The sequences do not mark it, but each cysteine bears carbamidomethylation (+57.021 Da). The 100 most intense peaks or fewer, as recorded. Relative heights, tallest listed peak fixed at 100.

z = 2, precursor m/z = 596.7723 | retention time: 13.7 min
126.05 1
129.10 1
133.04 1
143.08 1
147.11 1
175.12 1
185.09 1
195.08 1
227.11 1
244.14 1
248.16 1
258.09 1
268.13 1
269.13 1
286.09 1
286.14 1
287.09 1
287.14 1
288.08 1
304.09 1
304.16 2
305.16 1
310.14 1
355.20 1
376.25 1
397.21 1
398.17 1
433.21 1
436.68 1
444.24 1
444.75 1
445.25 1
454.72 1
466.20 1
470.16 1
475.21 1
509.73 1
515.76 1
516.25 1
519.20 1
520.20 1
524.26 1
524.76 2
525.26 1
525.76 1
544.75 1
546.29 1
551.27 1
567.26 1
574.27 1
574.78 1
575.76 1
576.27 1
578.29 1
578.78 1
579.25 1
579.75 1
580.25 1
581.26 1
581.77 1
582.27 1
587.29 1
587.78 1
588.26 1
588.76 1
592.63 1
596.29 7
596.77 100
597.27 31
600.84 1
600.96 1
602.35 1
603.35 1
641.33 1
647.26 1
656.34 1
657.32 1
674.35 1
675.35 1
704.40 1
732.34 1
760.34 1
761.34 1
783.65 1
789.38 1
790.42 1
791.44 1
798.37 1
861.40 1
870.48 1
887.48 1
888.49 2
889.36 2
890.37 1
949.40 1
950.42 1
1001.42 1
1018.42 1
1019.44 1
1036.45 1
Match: SRCDQLEER (confidence 99%)
Mods: only the fixed ones
Theoretical neutral mass: 1191.5302 Da
Error: -0.2 ppm
Matched intensity: 84%
Bonds covered: 7 of 8
Observed mass: 1191.530 Da
Fragment assignments:
imm(C(cam))	133.04
y1	175.12
b2-NH3	227.11
b2	244.14
y2-NH3	287.14
y2	304.16
y2 isotope	305.16
y3	433.21
b7-NH3++	436.68
y7-H2O++	466.20
y7++	475.21
b4	519.20
b4 isotope	520.20
y8-NH3++	544.75
y4	546.29
prec-H2O++	587.78
prec-NH3++	588.26
prec-NH3++ isotope	588.76
prec++	596.77
prec++ isotope	597.27
b5	647.26
y5-H2O	656.34
y5-NH3	657.32
y5	674.35
y5 isotope	675.35
a6	732.34
b6	760.34
b6 isotope	761.34
y6	789.38
y7	949.40
b8	1018.42

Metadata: Recorded for this sample: run type: standard. Which fragmentation method? HCD. These are synthetic peptides, not a digest.